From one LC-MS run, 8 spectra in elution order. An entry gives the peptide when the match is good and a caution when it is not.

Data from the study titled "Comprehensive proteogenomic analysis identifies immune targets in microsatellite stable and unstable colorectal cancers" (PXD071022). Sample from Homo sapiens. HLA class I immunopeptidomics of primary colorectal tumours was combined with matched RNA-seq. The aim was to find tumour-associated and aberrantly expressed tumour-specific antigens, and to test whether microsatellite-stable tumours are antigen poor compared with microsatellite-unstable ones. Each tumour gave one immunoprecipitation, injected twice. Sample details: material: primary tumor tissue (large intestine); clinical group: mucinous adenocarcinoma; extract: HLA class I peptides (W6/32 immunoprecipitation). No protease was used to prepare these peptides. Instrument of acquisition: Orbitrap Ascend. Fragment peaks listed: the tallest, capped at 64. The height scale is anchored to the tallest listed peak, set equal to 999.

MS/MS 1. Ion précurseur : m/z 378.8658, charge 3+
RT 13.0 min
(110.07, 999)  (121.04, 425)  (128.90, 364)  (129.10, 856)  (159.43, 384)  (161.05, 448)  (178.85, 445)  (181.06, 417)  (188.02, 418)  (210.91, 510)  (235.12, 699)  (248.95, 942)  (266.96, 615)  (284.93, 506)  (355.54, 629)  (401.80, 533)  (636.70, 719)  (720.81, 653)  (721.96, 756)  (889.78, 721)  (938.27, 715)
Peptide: not identified
Neutral mass: 1133.576 Da

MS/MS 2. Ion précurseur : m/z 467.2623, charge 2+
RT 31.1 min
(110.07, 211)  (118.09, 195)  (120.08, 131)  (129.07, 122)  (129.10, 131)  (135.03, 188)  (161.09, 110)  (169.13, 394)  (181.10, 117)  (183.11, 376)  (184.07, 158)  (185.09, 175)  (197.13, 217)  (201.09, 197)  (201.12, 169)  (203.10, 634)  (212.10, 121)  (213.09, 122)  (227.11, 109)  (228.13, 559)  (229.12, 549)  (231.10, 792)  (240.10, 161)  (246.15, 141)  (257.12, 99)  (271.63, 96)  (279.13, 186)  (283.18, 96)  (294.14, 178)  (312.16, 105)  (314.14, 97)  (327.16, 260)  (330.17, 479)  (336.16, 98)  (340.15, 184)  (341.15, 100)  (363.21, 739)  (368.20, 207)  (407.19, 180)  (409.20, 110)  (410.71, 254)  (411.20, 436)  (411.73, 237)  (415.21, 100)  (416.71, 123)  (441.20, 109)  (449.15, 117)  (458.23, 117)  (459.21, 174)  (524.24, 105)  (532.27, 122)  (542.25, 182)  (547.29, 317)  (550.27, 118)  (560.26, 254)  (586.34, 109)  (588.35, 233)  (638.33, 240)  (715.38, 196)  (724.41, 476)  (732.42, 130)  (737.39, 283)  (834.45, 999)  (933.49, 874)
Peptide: VPVVQPSHA
Confidence in the match: probable, 85%
Explained intensity: 19%; Protein's organism: Homo sapiens; Neutral mass: 932.510 Da
Peak labels:
(110.07, 211) [imm(H)]  (118.09, 195) [unassigned]  (120.08, 131) [unassigned]  (129.07, 122) [unassigned]  (129.10, 131) [unassigned]  (135.03, 188) [unassigned]  (161.09, 110) [unassigned]  (169.13, 394) [a2]  (181.10, 117) [unassigned]  (183.11, 376) [unassigned]  (184.07, 158) [unassigned]  (185.09, 175) [unassigned]  (197.13, 217) [b2]  (201.09, 197) [unassigned]  (201.12, 169) [unassigned]  (203.10, 634) [unassigned]  (212.10, 121) [unassigned]  (213.09, 122) [unassigned]  (227.11, 109) [y2]  (228.13, 559) [unassigned]  (229.12, 549) [unassigned]  (231.10, 792) [unassigned]  (240.10, 161) [unassigned]  (246.15, 141) [unassigned]  (257.12, 99) [unassigned]  (271.63, 96) [unassigned]  (279.13, 186) [unassigned]  (283.18, 96) [unassigned]  (294.14, 178) [unassigned]  (312.16, 105) [unassigned]  (314.14, 97) [unassigned]  (327.16, 260) [unassigned]  (330.17, 479) [unassigned]  (336.16, 98) [unassigned]  (340.15, 184) [unassigned]  (341.15, 100) [unassigned]  (363.21, 739) [unassigned]  (368.20, 207) [unassigned]  (407.19, 180) [unassigned]  (409.20, 110) [unassigned]  (410.71, 254) [unassigned]  (411.20, 436) [y4]  (411.73, 237) [unassigned]  (415.21, 100) [unassigned]  (416.71, 123) [unassigned]  (441.20, 109) [unassigned]  (449.15, 117) [unassigned]  (458.23, 117) [unassigned]  (459.21, 174) [unassigned]  (524.24, 105) [unassigned]  (532.27, 122) [unassigned]  (542.25, 182) [unassigned]  (547.29, 317) [unassigned]  (550.27, 118) [unassigned]  (560.26, 254) [unassigned]  (586.34, 109) [unassigned]  (588.35, 233) [unassigned]  (638.33, 240) [y6]  (715.38, 196) [unassigned]  (724.41, 476) [unassigned]  (732.42, 130) [unassigned]  (737.39, 283) [y7]  (834.45, 999) [y8]  (933.49, 874) [unassigned]

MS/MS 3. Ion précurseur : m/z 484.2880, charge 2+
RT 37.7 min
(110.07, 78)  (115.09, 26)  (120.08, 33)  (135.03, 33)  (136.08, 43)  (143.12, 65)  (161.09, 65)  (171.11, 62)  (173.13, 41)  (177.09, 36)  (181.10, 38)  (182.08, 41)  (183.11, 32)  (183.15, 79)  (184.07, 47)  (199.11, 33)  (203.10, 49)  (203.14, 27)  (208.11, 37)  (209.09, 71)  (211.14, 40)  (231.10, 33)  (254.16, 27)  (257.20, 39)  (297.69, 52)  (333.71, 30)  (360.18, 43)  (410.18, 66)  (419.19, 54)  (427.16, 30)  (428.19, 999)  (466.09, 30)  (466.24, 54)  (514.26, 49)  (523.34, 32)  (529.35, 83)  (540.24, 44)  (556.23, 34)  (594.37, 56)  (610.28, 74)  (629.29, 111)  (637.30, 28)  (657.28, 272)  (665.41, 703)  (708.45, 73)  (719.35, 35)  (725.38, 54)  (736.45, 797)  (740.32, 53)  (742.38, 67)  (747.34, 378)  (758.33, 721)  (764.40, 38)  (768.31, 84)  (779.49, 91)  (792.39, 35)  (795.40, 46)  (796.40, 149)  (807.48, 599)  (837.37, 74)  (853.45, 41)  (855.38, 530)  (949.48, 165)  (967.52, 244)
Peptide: RPGVLAAAAAA
Confidence in the match: probable, 90%
Explained intensity: 30%; Protein's organism: Homo sapiens; Neutral mass: 966.561 Da
Peak labels:
(110.07, 78) [unassigned]  (115.09, 26) [unassigned]  (120.08, 33) [unassigned]  (135.03, 33) [unassigned]  (136.08, 43) [unassigned]  (143.12, 65) [unassigned]  (161.09, 65) [y2]  (171.11, 62) [unassigned]  (173.13, 41) [unassigned]  (177.09, 36) [unassigned]  (181.10, 38) [unassigned]  (182.08, 41) [unassigned]  (183.11, 32) [unassigned]  (183.15, 79) [unassigned]  (184.07, 47) [unassigned]  (199.11, 33) [unassigned]  (203.10, 49) [unassigned]  (203.14, 27) [unassigned]  (208.11, 37) [unassigned]  (209.09, 71) [unassigned]  (211.14, 40) [unassigned]  (231.10, 33) [unassigned]  (254.16, 27) [b2]  (257.20, 39) [unassigned]  (297.69, 52) [b6(2+)]  (333.71, 30) [unassigned]  (360.18, 43) [unassigned]  (410.18, 66) [unassigned]  (419.19, 54) [unassigned]  (427.16, 30) [unassigned]  (428.19, 999) [unassigned]  (466.09, 30) [unassigned]  (466.24, 54) [unassigned]  (514.26, 49) [unassigned]  (523.34, 32) [b5]  (529.35, 83) [unassigned]  (540.24, 44) [unassigned]  (556.23, 34) [unassigned]  (594.37, 56) [b6]  (610.28, 74) [unassigned]  (629.29, 111) [unassigned]  (637.30, 28) [unassigned]  (657.28, 272) [unassigned]  (665.41, 703) [b7]  (708.45, 73) [a8]  (719.35, 35) [unassigned]  (725.38, 54) [unassigned]  (736.45, 797) [b8]  (740.32, 53) [unassigned]  (742.38, 67) [unassigned]  (747.34, 378) [unassigned]  (758.33, 721) [unassigned]  (764.40, 38) [unassigned]  (768.31, 84) [unassigned]  (779.49, 91) [a9]  (792.39, 35) [unassigned]  (795.40, 46) [unassigned]  (796.40, 149) [unassigned]  (807.48, 599) [b9]  (837.37, 74) [unassigned]  (853.45, 41) [unassigned]  (855.38, 530) [unassigned]  (949.48, 165) [unassigned]  (967.52, 244) [unassigned]

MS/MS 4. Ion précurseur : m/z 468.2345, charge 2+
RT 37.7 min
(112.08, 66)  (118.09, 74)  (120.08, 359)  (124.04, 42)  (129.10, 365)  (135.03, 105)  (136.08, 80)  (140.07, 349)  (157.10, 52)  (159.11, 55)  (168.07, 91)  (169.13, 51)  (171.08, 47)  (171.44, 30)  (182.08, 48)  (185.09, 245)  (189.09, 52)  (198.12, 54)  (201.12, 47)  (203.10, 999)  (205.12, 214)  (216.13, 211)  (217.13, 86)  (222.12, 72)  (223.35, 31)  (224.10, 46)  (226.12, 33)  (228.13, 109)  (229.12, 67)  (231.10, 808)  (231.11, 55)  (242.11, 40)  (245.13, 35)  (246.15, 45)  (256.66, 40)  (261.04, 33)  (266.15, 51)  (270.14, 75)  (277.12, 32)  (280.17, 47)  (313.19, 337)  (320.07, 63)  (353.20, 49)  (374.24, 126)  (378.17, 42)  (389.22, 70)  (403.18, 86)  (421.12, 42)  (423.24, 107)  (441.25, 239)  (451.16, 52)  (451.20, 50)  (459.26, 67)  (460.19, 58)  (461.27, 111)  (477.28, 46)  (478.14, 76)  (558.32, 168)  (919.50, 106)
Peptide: no reliable match
Neutral mass: 934.454 Da

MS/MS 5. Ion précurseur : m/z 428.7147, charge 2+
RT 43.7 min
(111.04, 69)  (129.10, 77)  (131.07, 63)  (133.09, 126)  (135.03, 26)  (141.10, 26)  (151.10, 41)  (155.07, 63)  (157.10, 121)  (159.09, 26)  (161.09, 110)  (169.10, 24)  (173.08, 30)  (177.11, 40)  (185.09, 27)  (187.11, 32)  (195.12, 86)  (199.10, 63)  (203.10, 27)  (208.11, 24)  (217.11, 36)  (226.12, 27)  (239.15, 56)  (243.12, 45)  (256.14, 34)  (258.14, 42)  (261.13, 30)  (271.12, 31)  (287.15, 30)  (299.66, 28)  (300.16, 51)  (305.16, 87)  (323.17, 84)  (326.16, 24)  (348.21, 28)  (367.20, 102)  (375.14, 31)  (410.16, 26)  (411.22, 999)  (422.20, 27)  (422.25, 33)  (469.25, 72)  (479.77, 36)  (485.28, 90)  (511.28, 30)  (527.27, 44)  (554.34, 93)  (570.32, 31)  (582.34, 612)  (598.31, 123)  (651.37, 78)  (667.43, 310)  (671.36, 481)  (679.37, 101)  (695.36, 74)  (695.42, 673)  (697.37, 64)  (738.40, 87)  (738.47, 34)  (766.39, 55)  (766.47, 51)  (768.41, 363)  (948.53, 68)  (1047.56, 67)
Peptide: unknown
Neutral mass: 855.415 Da

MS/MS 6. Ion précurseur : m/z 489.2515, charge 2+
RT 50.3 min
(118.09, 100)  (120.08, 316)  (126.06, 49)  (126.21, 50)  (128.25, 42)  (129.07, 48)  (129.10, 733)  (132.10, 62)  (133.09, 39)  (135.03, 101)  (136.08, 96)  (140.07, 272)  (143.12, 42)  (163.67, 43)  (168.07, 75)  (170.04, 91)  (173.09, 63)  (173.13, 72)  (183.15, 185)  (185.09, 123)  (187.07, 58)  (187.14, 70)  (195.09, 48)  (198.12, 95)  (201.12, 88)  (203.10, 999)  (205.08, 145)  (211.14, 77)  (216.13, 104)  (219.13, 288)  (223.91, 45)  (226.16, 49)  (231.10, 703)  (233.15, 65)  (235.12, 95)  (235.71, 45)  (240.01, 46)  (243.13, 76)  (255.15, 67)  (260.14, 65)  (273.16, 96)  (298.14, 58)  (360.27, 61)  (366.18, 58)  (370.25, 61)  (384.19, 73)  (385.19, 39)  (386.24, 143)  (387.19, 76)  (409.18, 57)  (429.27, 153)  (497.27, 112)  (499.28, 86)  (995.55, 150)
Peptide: no confident match
Neutral mass: 976.488 Da

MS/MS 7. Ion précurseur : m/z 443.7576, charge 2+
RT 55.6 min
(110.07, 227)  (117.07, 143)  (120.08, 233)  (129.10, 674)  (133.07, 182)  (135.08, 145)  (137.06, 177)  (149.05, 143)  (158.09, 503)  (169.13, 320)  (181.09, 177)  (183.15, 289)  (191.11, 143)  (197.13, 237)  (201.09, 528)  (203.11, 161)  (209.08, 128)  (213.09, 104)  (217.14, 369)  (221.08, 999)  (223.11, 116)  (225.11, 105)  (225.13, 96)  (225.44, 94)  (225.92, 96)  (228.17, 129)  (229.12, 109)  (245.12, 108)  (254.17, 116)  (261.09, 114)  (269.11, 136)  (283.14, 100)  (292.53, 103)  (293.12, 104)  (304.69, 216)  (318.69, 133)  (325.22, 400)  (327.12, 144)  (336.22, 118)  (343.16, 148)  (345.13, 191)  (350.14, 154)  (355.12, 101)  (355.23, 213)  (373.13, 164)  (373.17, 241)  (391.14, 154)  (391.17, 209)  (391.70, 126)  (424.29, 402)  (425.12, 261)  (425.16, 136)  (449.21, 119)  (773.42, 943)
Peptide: no peptide assigned
Neutral mass: 885.501 Da

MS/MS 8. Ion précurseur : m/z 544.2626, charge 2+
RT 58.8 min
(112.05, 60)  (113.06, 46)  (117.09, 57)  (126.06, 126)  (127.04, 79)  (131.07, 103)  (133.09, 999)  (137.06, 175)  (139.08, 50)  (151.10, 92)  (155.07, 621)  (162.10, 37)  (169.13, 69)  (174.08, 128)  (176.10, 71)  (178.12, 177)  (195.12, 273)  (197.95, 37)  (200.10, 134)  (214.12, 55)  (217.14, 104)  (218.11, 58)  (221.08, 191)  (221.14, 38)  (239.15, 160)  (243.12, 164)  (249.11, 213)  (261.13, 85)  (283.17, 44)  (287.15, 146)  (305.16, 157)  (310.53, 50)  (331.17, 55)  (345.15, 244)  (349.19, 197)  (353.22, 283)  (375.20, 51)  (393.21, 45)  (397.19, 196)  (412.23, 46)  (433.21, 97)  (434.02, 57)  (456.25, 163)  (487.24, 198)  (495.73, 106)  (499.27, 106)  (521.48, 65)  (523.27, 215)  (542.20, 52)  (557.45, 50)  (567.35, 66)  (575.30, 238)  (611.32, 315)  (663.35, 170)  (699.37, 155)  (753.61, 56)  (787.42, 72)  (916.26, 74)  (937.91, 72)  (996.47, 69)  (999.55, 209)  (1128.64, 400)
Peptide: unassigned
Neutral mass: 1086.511 Da